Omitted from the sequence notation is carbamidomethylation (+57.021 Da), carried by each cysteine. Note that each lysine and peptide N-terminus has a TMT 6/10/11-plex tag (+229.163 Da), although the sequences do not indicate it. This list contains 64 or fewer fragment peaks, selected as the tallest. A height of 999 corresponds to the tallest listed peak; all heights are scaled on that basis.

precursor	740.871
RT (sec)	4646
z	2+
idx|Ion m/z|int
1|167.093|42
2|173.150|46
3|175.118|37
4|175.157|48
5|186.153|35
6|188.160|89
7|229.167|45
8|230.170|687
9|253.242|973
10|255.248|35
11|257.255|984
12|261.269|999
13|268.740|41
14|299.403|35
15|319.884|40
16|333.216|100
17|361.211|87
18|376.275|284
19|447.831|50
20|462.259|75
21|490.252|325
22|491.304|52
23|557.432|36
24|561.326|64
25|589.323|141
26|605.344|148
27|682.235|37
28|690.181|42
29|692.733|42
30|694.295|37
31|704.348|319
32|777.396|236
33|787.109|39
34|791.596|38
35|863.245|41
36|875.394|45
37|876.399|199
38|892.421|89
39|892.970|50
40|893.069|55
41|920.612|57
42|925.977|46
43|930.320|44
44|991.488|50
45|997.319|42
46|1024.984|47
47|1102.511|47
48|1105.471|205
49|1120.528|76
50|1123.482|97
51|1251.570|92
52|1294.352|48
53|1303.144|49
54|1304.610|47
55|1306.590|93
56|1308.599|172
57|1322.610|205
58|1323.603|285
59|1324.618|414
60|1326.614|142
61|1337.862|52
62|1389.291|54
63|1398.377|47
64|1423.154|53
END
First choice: MEVDGDNDK [secure]
Molecular formula: C55[13C]8H103N13[15N]2O23S | Monoisotopic mass: 1479.7281 Da | Explained intensity: 35% | Cleavages seen: 7 of 8 | Taxon: Mytilus galloprovincialis | Residues the ladder does not order: G5-D6
Fragment assignments:
| m/z | ion |
|---|---|
| 376.275 | y1 |
| 491.304 | y2 |
| 605.344 | y3 |
| 777.396 | y5 |
| 892.421 | y6 |
| 991.488 | y7 |
| 1120.528 | y8 |
| 361.211 | b1 |
| 490.252 | b2 |
| 589.323 | b3 |
| 704.348 | b4 |
| 876.399 | b6 |
| 1105.471 | b8 |
| 875.394 | y6-NH3 |
| 1102.511 | y8-H2O |
| 333.216 | a1 |
| 462.259 | a2 |
| 561.326 | a3 |
| 230.170 | intact tag |

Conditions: The sample comes from Mytilus galloprovincialis. Sample details: run type: fraction series; material: gills; mixed conditions: control, solvent control (acetone) and TDCPP 10 µg/L at 7 and 28 days; extract: high pH reversed-phase peptide fraction; fraction: fraction 1. Digestion was done with trypsin. The instrument was LTQ Orbitrap Elite.